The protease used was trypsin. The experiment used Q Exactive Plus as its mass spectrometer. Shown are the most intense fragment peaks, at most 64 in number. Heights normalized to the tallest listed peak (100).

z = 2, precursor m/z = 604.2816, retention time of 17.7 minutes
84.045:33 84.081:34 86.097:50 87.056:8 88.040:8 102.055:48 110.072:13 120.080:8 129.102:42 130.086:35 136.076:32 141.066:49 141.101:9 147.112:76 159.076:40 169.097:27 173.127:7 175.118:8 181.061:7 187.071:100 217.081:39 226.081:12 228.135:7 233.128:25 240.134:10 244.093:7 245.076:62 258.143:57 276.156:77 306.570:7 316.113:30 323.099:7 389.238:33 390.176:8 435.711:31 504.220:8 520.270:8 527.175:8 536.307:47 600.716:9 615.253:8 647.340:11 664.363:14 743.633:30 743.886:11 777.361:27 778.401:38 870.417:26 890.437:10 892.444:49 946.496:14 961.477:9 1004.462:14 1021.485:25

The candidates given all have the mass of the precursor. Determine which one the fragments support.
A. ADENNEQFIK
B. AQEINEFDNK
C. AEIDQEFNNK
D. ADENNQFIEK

Option D, ADENNQFIEK. Ion matches (b and y): 7 for A, 1 for B, 1 for C and 10 for D.

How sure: 0.99
Annotated peaks: 187.071 [b2], 276.156 [y2], 147.112 [y1], 245.076 [int(DE)], 258.143 [y2-H2O], 86.097 [imm(L/I)], 892.444 [y7], 102.055 [imm(E)], 536.307 [y4], 129.102 [y1-H2O], 159.076 [a2], 217.081 [int(DE-CO)], 778.401 [y6], 130.086 [y1-NH3], 84.081 [imm(K-NH3)], 389.238 [y3], 84.045 [imm(E-H2O)], 316.113 [b3], 1021.485 [y8], 1004.462 [y8-NH3], 664.363 [y5], 226.081 [int(EN-H2O)], 647.340 [y5-NH3], 390.176 [int(NQF)], 88.040 [imm(D)], 527.175 [b5-NH3], 87.056 [imm(N)], 504.220 [int(NNQF)], 120.080 [imm(F)], 244.093 [int(EN)]